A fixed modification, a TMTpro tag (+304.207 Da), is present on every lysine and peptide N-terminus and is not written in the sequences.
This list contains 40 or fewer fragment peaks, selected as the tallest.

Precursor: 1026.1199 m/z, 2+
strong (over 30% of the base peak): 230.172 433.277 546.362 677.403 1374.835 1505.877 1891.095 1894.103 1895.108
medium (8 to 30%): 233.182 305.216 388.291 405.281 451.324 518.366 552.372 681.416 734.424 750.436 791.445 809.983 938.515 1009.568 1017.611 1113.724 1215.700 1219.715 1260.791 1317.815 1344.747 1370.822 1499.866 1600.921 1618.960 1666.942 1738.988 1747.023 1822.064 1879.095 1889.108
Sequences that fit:
1. QIMGGFKETK	confident, 99%
PTMs: only the fixed ones
Chemical formula: C74[13C]21H158N16[15N]6O24S
Theoretical neutral mass: 2050.2067 Da
Mass error: +9.1 ppm
Share of listed intensity explained: 56%
Backbone bonds with an ion: 9 of 9
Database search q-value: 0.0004
Species: Mus musculus
Neutral mass: 2050.225 Da
Order not shown by the fragments: none
Fragment annotation: 305.216: cleaved tag; 405.281: a1; 433.277: b1; 451.324: y1; 518.366: a2; 546.362: b2; 552.372: y2; 677.403: b3; 681.416: y3; 734.424: b4; 750.436: b8++; 791.445: b5; 809.983: y9++; 938.515: b6; 1017.611: parent-NH3++; 1113.724: y4; 1260.791: y5; 1317.815: y6; 1370.822: b7; 1374.835: y7; 1499.866: b8; 1505.877: y8; 1600.921: b9; 1618.960: y9

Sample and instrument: The sample material stems from Mus musculus. Sample details: run type: fraction series; material: neocortex; fraction: basic pH fraction 30. Proteins were digested with trypsin. The fragmentation method was HCD, and the measurements were made on Orbitrap Exploris 480.